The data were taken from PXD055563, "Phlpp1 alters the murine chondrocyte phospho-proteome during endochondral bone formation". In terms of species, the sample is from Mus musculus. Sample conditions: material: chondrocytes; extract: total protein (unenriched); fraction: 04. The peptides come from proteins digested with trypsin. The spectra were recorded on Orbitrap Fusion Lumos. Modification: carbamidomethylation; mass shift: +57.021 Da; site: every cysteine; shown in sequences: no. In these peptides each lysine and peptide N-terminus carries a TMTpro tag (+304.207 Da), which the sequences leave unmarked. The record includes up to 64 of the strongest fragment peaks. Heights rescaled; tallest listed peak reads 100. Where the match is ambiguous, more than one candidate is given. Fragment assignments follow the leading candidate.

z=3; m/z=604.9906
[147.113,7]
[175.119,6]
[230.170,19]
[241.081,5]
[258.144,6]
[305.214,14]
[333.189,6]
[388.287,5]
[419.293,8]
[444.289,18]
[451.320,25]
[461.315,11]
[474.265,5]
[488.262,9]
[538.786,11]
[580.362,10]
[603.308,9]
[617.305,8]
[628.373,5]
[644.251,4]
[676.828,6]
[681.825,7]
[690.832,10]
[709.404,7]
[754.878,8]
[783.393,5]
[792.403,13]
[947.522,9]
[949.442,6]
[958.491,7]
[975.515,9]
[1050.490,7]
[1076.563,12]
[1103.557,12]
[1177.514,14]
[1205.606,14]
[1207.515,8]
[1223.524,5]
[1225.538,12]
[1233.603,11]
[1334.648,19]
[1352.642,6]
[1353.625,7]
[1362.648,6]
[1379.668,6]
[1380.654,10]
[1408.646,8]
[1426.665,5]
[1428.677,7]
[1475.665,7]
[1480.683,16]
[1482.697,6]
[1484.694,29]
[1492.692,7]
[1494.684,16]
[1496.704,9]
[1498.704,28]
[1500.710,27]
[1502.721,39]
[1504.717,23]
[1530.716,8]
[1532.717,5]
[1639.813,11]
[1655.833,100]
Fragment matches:
m/z 305.214: whole tag
m/z 451.320: y1
m/z 461.315: b1
m/z 488.262: b7^2+
m/z 580.362: y2
m/z 617.305: b9^2+
m/z 628.373: b3-NH3
m/z 676.828: y10^2+
m/z 681.825: b10^2+
m/z 709.404: y3
m/z 947.522: a7
m/z 958.491: b7-NH3
m/z 975.515: b7
m/z 1205.606: a9
m/z 1233.603: b9
m/z 1334.648: y10-H2O
m/z 1352.642: y10
m/z 1362.648: b10
Best candidate: RPSSGGEEEEK, near certain, 98%
Modifications: only the fixed ones | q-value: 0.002 | Source protein: Cell cycle and apoptosis regulator protein 2 (Ccar2, Q8VDP4) | Residues: 623-633 | Protein's organism: Mus musculus | Measured neutral mass: 1811.950 Da